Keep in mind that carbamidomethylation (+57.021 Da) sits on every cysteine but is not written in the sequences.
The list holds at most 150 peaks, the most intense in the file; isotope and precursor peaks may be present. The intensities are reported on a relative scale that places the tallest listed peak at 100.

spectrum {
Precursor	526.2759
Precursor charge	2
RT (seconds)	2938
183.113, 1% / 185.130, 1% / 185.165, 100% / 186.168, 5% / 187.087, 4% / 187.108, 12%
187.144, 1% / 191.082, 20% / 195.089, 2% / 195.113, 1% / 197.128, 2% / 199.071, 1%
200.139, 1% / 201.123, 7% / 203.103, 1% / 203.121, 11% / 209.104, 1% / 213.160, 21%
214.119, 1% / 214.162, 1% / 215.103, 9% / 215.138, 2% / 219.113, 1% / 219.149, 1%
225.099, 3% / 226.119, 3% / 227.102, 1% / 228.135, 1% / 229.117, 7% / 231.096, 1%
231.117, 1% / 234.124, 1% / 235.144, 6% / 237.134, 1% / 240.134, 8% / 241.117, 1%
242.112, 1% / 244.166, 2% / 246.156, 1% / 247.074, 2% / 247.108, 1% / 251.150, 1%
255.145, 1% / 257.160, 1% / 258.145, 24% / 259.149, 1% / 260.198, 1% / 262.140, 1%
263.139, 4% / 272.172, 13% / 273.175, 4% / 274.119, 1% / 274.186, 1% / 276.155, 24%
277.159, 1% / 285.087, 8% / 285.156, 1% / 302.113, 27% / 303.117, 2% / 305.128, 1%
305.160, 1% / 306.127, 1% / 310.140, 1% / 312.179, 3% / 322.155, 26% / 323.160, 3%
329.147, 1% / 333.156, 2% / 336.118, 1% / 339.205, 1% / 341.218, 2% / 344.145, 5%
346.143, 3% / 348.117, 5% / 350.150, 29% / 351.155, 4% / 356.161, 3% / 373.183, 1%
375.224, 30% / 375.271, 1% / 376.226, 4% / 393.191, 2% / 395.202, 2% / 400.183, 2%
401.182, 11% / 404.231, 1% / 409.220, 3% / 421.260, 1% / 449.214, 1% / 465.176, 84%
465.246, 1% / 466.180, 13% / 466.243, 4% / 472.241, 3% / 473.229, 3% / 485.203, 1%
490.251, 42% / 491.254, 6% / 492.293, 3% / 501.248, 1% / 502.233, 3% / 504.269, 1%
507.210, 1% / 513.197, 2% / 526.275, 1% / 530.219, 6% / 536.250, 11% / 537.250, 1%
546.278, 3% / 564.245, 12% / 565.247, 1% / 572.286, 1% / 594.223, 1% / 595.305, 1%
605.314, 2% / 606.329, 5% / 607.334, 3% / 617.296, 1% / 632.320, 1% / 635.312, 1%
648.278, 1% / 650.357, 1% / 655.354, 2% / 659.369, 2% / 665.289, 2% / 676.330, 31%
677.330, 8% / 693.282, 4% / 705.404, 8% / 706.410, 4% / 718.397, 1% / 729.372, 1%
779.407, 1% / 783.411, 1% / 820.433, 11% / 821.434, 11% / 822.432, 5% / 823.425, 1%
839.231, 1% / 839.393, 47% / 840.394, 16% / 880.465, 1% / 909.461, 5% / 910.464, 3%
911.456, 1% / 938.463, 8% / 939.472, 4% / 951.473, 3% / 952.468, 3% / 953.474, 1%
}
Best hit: LVYWDVEK
Est. probability: 99%
Alternatives: none found
Modifications: none
Chemical formula: C51H74N10O14
Precursor error: -1.3 ppm
Explained intensity: 69%
Backbone bonds with an ion: 6 of 7
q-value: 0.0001
From protein: Uncharacterized protein (LMXM_16_1550, E9AQW8)
Protein positions: 137-144
Protein's organism: Leishmania mexicana
Observed mass: 1050.537 Da
Residues whose order the peaks leave open: E7-K8
Interpreted peaks:
- 276.155: y2
- 375.224: y3
- 490.251: y4
- 676.330: y5
- 839.393: y6
- 938.463: y7
- 213.160: b2
- 258.145: y2-H2O
- 472.241: y4-H2O
- 473.229: y4-NH3
- 185.165: a2
- 526.275: prec^2+
- 187.108: int(DV-CO)
- 201.123: int(VE-CO)
- 215.103: int(DV)
- 229.117: int(VE)
- 235.144: int(VY-CO)
- 263.139: int(VY)
- 274.119: int(WD-CO)
- 302.113: int(WD)
- 322.155: int(YW-CO)
- 344.145: int(DVE)
- 350.150: int(YW)
- 401.182: int(WDV)
- 465.176: int(YWD)
- 564.245: int(VYWD)
- 186.168: a2 isotope
- 214.162: b2 isotope
- 259.149: y2-H2O isotope
- 277.159: y2 isotope
- 303.117: int(WD) isotope
- 323.160: int(YW-CO) isotope
- 351.155: int(YW) isotope
- 376.226: y3 isotope
- 466.180: int(YWD) isotope
- 491.254: y4 isotope
- 565.247: int(VYWD) isotope
- 677.330: y5 isotope
- 840.394: y6 isotope
- 939.472: y7 isotope

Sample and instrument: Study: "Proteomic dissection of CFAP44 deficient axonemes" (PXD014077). Taxon: Leishmania mexicana MHOM/GT/2001/U1103. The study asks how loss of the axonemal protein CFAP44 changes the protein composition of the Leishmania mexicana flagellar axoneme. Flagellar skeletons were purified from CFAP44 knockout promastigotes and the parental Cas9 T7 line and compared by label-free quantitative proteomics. Sample conditions: strain: MHOM/GT/2001/U1103 Cas9 T7; material: flagellar skeletons (axonemes) of promastigotes; genotype: parental (Cas9 T7); extract: detergent- and salt-insoluble flagellar skeleton fraction. Cleavage enzyme: trypsin. The fragmentation method was HCD, and the measurements were made on Q Exactive.